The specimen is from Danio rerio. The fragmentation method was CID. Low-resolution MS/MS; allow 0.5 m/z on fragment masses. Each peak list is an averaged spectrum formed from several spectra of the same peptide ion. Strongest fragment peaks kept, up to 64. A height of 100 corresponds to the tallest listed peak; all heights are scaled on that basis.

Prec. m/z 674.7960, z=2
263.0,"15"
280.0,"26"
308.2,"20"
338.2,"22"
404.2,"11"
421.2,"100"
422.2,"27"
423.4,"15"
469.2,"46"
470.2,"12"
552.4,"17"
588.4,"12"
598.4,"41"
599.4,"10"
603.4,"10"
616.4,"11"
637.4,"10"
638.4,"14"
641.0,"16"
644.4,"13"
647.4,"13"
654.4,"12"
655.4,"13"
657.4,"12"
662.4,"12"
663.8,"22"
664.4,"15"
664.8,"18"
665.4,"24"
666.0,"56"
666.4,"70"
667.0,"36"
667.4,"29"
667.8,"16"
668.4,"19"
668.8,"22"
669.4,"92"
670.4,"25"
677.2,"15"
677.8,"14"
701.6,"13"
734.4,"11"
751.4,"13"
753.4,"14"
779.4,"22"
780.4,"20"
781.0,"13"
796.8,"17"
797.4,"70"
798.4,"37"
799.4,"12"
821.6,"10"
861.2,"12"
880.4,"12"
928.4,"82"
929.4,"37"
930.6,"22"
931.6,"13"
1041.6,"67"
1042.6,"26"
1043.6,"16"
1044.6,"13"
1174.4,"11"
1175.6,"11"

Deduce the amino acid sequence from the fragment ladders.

For precursor m/z 674.7960 and charge 2+: neutral mass 1347.577 Da.

y-ion series, C-terminus onward, starting at 19.018 (water plus a proton):
y2 338.2: +319.2 = maybe R + Y; order not shown
y3 469.2: +131.0 = M
y4 598.4: +129.2 = E
y5 669.4: +71.0 = A
y6 797.4: +128.0 = K/Q
y7 928.4: +131.0 = M
y8 1041.6: +113.2 = L/I
MH+ minus the last y ion: 307.0 = an unassigned stretch

Reading from the N-terminal end, the b series starts at a proton (1.007):
b? 308.2: +307.2 = an unassigned stretch
b? 421.2: +113.0 = L/I
b? 552.4: +131.2 = M
b? 751.4: +199.0 = maybe A + K/Q; order not shown
b? 880.4: +129.0 = E
b? 1174.4: +294.0 = maybe F + F, or F + M(+15.99), or M + Y, or M(+15.99) + M(+15.99); order not shown
Gap between the last b ion and the whole peptide (MH+, less water): 156.2 = R

Given the precursor mass, the b ion at 1174.4 and the y ion at 338.2 break bonds that are 163.0 apart: Y

These steps get as far as <gap 307.2>LM(K/Q)AEMYR, leaving the gaps open. L stands for leucine or isoleucine, which have the same mass.

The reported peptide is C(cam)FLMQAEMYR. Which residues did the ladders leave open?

307.2: C(cam)F, 307.099 by calculation
Peptide mass: 1347.577 Da (calculated).

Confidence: 0.99
Labelled peaks: 280.0 [a2], 308.2 [b2], 338.2 [y2], 421.2 [b3], 422.2 [b3 iso1], 469.2 [y3], 470.2 [y3 iso1], 552.4 [b4], 598.4 [y4], 599.4 [y4 iso1], 662.4 [b5-H2O], 666.0 [precursor-H2O²⁺], 669.4 [y5], 670.4 [y5 iso1], 734.4 [b6-NH3], 751.4 [b6], 779.4 [y6-H2O], 797.4 [y6], 798.4 [y6 iso1], 880.4 [b7], 928.4 [y7], 929.4 [y7 iso1], 1041.6 [y8], 1042.6 [y8 iso1], 1174.4 [b9]